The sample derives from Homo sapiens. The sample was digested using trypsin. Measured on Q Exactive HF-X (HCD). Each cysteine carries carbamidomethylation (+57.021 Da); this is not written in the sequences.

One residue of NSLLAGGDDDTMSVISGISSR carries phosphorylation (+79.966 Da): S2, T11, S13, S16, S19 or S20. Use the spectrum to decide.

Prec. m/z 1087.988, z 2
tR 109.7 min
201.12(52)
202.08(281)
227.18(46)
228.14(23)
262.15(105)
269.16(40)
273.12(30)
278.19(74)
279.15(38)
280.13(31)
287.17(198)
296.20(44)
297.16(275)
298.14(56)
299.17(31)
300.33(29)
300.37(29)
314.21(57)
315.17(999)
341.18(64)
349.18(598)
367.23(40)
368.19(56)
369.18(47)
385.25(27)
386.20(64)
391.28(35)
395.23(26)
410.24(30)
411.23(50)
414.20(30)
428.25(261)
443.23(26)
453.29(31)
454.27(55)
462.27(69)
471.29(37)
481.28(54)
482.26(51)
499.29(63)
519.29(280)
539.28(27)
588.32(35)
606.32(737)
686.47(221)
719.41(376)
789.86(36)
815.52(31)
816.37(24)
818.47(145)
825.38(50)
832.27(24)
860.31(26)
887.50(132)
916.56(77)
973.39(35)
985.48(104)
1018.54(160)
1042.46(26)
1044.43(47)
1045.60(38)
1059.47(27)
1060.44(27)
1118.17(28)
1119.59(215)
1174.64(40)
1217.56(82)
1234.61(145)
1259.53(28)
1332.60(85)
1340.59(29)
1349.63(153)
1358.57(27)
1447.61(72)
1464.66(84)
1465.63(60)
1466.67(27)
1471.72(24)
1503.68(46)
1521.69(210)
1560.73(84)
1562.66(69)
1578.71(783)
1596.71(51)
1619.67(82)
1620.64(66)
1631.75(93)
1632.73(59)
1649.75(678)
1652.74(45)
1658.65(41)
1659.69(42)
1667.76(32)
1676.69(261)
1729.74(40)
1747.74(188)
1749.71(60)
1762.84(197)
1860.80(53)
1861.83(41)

Modified at S13: NSLLAGGDDDTMS[Phospho]VISGISSR. There is a fit between y9 at 985.48 and b11 at 1059.47 and S13, and none between y9 at 985.48 and b11 at 1059.47 and T11. With the modification on S13 there is a fit to y6 at 606.32, y7 at 719.41 and y8 at 818.47; with it on S16 there is not. Placement on S13 fits y3 at 349.18, y6 at 606.32 and y7 at 719.41; placement on S19 does not.

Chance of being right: 99%
Labelled peaks: 201.12 is int SL, 202.08 is b2, 227.18 is int LL, 262.15 is y2, 287.17 is a3, 296.20 is int SLL-H2O, 297.16 is b3-H2O, 298.14 is b3-NH3, 299.17 is int LAGG, 314.21 is int SLL, 315.17 is b3, 349.18 is y3, 385.25 is int SLLA, 410.24 is b4-H2O, 411.23 is b4-NH3, 428.25 is b4, 462.27 is y4, 471.29 is a5, 481.28 is b5-H2O, 482.26 is b5-NH3, 499.29 is b5, 519.29 is y5, 539.28 is b6-NH3, 588.32 is y6-H2O, 606.32 is y6, 719.41 is y7, 789.86 is y16-H3PO4^2, 818.47 is y8, 825.38 is b9-H2O, 887.50 is y9-H3PO4, 985.48 is y9, 1018.54 is y10-H3PO4, 1059.47 is b11, 1119.59 is y11-H3PO4, 1217.56 is y11, 1234.61 is y12-H3PO4, 1259.53 is b13-H3PO4, 1332.60 is y12, 1349.63 is y13-H3PO4, 1447.61 is y13, 1464.66 is y14-H3PO4, 1521.69 is y15-H3PO4, 1578.71 is y16-H3PO4, 1619.67 is y15, 1649.75 is y17-H3PO4, 1676.69 is y16, 1747.74 is y17, 1762.84 is y18-H3PO4, 1860.80 is y18